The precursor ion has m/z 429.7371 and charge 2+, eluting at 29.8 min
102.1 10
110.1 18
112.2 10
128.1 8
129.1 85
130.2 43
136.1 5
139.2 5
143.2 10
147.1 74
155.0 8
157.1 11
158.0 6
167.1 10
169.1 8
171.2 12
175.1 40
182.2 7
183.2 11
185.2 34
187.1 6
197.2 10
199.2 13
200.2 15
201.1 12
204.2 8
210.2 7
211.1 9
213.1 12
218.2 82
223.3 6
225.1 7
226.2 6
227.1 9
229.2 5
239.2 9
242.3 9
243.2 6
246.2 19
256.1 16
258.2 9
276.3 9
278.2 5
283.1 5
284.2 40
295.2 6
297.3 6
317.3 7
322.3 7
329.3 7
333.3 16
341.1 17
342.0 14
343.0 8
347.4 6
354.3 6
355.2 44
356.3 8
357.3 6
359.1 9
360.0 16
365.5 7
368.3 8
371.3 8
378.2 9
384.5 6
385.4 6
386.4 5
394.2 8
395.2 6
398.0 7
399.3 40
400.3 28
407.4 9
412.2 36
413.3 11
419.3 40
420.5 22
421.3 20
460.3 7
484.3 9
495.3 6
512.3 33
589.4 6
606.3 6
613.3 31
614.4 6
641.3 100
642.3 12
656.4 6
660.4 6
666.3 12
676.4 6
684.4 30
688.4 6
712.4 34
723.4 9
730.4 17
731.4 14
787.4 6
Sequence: (ac)-RAELEAK
Posterior probability: 85%
Modified residues: acetylation on the N-terminus; Elemental formula: C36H63N11O13; Calculated monoisotopic mass: 857.4607 Da; Share of listed intensity explained: 37%; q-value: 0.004; Precursor neutral mass: 857.460 Da; Residues whose order the peaks leave open: none
Assigned peaks:
641.3,b5
129.1,y1-H2O
218.2,y2
147.1,y1
399.3,b3
712.4,b6
512.3,b4
684.4,a6
200.2,y2-H2O
199.2,b1
642.3,b5 13C
171.2,a1
242.3,a2
484.3,a4
371.3,a3
460.3,y4
295.2,y5++
589.4,y5
495.3,b4-NH3
660.4,y6

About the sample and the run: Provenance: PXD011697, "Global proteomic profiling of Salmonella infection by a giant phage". Origin (species): Salmonella phage SPN3US. The sample: material: cells; medium: M9CA medium with glucose. Digestion: trypsin. The spectra were recorded on Orbitrap Fusion Lumos. Fragment tolerance: 0.5 m/z.